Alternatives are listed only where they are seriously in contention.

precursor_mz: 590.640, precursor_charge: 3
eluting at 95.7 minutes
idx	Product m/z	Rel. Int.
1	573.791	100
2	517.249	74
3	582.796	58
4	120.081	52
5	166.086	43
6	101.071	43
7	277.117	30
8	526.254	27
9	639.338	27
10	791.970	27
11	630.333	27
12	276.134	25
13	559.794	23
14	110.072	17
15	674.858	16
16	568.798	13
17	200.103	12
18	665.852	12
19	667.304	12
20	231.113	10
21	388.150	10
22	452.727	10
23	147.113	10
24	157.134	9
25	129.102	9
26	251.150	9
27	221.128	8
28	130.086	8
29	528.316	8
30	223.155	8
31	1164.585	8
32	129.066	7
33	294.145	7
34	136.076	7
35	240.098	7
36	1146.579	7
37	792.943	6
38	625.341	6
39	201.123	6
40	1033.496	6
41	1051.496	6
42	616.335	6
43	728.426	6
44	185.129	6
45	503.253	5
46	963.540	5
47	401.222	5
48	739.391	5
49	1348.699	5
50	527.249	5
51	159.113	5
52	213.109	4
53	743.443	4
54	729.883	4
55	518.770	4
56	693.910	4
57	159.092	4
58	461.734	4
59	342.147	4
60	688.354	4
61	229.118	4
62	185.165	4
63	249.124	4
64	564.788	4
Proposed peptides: {"EPVSRHLCELLAQQF": 0.98}
Chemical formula: C78H124N22O23S
Intensity explained: 72%
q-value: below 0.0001
Assigned peaks:
| m/z | ion |
|---|---|
| 101.071 | imm Q |
| 110.072 | imm H |
| 120.081 | imm F |
| 157.134 | internal LA-CO |
| 166.086 | y(1) |
| 185.129 | internal LA |
| 200.103 | internal AQ |
| 223.155 | internal HL-CO |
| 251.150 | internal HL |
| 276.134 | y(2)-H2O |
| 277.117 | y(2)-NH3 |
| 294.145 | y(2) |
| 401.222 | b(7)-H2O++ |
| 452.727 | b(8)-H2O++ |
| 461.734 | b(8)++ |
| 517.249 | b(9)-H2O++ |
| 526.254 | b(9)++ |
| 573.791 | b(10)-H2O++ |
| 582.796 | b(10)++ |
| 630.333 | b(11)-H2O++ |
| 639.338 | b(11)++ |
| 665.852 | b(12)-H2O++ |
| 674.858 | b(12)++ |
| 688.354 | b(6)-H2O |
| 729.883 | b(13)-H2O++ |
| 1033.496 | b(9)-H2O |
| 1051.496 | b(9) |
| 1146.579 | b(10)-H2O |
| 1164.585 | b(10) |
| 1348.699 | b(12) |

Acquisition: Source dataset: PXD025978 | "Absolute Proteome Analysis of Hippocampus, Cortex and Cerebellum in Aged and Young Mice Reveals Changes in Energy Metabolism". The biological material was derived from Mus musculus. Sample details: strain: C57BL/10J; extract: SDS lysate, MED FASP LysC and trypsin digest. Enzyme used for proteolysis: trypsin. MS2 spectra: HCD, acquired on Q Exactive HF.